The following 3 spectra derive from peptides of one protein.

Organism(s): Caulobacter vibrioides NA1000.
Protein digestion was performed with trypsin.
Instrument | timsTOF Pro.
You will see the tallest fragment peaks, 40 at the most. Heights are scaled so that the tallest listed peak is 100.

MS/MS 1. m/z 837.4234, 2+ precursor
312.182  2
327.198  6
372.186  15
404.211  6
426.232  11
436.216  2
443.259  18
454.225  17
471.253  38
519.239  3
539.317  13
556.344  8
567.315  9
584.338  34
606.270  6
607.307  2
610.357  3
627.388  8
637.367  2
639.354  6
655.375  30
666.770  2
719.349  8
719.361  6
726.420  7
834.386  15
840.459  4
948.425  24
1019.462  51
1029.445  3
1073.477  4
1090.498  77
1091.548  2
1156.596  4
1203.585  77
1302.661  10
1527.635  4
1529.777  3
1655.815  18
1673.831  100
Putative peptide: SGLNVIAANDLSDGAEK (very high)
Marked peaks:
| m/z | ion |
|---|---|
| 372.186 | b4 |
| 404.211 | y4 |
| 443.259 | a5 |
| 454.225 | b5-NH3 |
| 471.253 | b5 |
| 519.239 | y5 |
| 556.344 | a6 |
| 567.315 | b6-NH3 |
| 584.338 | b6 |
| 606.270 | y6 |
| 637.367 | b7-H2O |
| 655.375 | b7 |
| 719.361 | y7 |
| 726.420 | b8 |
| 834.386 | y8 |
| 840.459 | b9 |
| 948.425 | y9 |
| 1019.462 | y10 |
| 1073.477 | y11-NH3 |
| 1090.498 | y11 |
| 1203.585 | y12 |
| 1302.661 | y13 |
| 1529.777 | y15 |
| 1673.831 | precursor |

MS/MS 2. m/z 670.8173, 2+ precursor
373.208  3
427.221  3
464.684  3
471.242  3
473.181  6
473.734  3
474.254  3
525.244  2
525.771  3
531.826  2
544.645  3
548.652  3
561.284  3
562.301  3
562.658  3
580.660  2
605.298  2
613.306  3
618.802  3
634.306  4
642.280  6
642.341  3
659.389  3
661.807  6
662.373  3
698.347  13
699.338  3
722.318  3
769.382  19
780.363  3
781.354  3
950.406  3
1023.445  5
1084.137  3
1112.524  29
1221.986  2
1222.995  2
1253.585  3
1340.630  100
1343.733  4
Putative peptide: DIEDVAHSTPEK (very high)
Marked peaks:
| m/z | ion |
|---|---|
| 373.208 | y3 |
| 473.181 | b4 |
| 474.254 | y4 |
| 561.284 | y5 |
| 613.306 | y11++ |
| 661.807 | precursor-H2O++ |
| 698.347 | y6 |
| 769.382 | y7 |
| 780.363 | b7 |
| 950.406 | b9-H2O |
| 1112.524 | y10 |
| 1340.630 | precursor |

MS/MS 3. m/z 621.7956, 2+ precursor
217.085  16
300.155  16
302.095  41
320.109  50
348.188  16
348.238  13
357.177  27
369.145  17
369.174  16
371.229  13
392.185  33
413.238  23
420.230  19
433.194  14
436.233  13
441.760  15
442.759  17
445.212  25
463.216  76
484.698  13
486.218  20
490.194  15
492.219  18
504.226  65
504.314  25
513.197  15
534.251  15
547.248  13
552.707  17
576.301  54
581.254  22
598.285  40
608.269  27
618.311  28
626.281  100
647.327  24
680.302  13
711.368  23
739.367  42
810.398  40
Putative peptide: YDLAYIALDGE (very high)
Marked peaks:
| m/z | ion |
|---|---|
| 300.155 | internal-DLA |
| 302.095 | y3-H2O |
| 320.109 | y3 |
| 357.177 | internal-ALDG |
| 392.185 | b3 |
| 413.238 | internal-IALD |
| 433.194 | y4 |
| 445.212 | b4-H2O |
| 463.216 | b4 |
| 486.218 | y5-H2O |
| 504.226 | y5 |
| 598.285 | a5 |
| 608.269 | b5-H2O |
| 626.281 | b5 |
| 711.368 | a6 |
| 739.367 | b6 |
| 810.398 | b7 |

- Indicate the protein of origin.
  Succinate--CoA ligase [ADP-forming] subunit beta (sucC, B8GYZ1).

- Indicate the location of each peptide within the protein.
  DIEDVAHSTPEK (142-153), YDLAYIALDGE (258-268), SGLNVIAANDLSDGAEK (374-390).

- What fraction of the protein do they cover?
  10% (40 of 399 residues).